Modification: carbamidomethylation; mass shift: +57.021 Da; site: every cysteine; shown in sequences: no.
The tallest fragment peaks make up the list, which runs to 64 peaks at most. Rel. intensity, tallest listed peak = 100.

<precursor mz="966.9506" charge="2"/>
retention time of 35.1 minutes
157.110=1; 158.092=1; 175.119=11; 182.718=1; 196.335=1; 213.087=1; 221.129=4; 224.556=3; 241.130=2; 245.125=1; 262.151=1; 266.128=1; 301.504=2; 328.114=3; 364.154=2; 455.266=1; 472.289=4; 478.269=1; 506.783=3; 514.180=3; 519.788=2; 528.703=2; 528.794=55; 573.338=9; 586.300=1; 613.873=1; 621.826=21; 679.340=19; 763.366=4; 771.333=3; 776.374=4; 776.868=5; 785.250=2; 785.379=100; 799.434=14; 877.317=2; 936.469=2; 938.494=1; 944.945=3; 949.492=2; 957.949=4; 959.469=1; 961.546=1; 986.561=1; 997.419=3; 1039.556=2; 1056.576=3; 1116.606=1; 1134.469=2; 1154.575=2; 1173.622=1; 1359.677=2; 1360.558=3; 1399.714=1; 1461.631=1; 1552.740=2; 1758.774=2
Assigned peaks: y_1 (175.119), y_2 (262.151), y_4 (472.289), y_5 (573.338), y_7 (799.434), y_8++ (478.269), y_9 (1056.576), y_9++ (528.794), y_10++ (586.300), y_11++ (621.826), y_12++ (679.340), y_14++ (785.379), b_3 (364.154), b_8 (877.317), b_10 (1134.469), b_12 (1360.558), b_13 (1461.631), b_16 (1758.774), y_1-H2O (157.110), y_1-NH3 (158.092), y_2-NH3 (245.125), y_4-NH3 (455.266), y_8-NH3 (938.494), y_9-NH3 (1039.556), y_9-H2O++ (519.788), y_10-NH3 (1154.575), y_14-NH3 (1552.740), y_14-H2O++ (776.374), y_14-NH3++ (776.868), b_14-NH3++ (771.333), a_2 (221.129), p-H2O++ (957.949), int. DP (213.087), int. DPD (328.114), int. PDDAD (514.180)
Peptide candidates: {"TFDPDDADTRPETPLSR": "99%"}
PTMs: none
Monoisotopic mass: 1931.8861 Da
Precursor mass error: +0.3 ppm
Cleavages seen: 11 of 16
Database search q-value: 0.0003
Measured neutral mass: 1931.887 Da
Order not shown by the fragments: T1-D3, P4-D5, P11-E12, P14-L15

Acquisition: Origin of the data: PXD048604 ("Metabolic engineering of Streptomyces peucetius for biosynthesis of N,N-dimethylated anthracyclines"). The sample analysed here came from Streptomyces peucetius subsp. caesius. Digestion enzyme: trypsin. Acquisition: HCD on Q Exactive HF.